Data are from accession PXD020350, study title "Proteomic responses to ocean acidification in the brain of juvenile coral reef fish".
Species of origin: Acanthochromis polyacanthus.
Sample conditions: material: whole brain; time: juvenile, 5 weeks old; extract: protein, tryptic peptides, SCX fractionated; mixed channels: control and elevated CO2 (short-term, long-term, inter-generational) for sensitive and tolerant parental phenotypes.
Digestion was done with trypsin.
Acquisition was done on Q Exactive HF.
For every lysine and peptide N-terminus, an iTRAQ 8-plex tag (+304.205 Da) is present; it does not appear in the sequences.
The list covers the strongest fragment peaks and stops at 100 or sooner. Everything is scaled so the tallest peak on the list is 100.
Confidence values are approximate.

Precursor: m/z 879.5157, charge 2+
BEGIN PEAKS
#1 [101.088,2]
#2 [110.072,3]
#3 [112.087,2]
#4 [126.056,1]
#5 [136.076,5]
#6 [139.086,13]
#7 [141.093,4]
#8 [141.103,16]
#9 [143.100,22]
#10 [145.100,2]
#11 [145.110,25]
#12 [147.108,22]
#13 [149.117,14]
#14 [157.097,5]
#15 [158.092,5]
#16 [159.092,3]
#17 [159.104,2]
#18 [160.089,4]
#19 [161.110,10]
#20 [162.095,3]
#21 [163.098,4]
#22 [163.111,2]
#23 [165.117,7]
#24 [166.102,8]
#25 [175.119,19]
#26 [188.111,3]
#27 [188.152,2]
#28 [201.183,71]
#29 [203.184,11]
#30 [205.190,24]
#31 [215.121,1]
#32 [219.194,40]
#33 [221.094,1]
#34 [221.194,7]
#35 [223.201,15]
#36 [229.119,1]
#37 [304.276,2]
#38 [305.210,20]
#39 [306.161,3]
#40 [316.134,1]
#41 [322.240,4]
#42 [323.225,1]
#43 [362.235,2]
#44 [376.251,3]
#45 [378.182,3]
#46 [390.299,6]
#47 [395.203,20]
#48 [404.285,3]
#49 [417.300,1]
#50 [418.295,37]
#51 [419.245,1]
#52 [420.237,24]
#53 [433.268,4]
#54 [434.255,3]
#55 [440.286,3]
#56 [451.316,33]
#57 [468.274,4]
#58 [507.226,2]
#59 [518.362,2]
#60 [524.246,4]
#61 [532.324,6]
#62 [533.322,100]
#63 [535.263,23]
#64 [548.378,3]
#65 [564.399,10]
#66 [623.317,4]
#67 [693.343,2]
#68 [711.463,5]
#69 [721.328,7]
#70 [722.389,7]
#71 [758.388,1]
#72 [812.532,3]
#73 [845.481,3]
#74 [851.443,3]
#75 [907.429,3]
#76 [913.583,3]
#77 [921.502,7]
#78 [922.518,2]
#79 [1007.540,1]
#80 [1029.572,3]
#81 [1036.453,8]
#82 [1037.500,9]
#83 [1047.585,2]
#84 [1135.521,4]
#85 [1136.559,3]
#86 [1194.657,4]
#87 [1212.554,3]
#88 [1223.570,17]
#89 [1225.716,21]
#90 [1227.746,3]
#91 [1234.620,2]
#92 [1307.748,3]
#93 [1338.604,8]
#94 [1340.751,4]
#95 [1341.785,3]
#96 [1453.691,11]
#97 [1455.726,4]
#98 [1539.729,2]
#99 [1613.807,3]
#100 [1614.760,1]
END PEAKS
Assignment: LDPTNTTFLK
Est. probability: 99%
Alternatives: -
Calculated monoisotopic mass: 1757.0185 Da
Precursor error: -0.9 ppm
Intensity explained: 28%
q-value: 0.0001
Neutral mass: 1757.017 Da
Labelled peaks: tag ion = 305.210; a1+ = 390.299; b1+ = 418.295; y1+ = 451.316; b2+ = 533.322; y2+ = 564.399; y3+ = 711.463; y4+ = 812.532; b5+ = 845.481; y5+ = 913.583; b7-H2O+ = 1029.572; y8+ = 1225.716; y9+ = 1340.751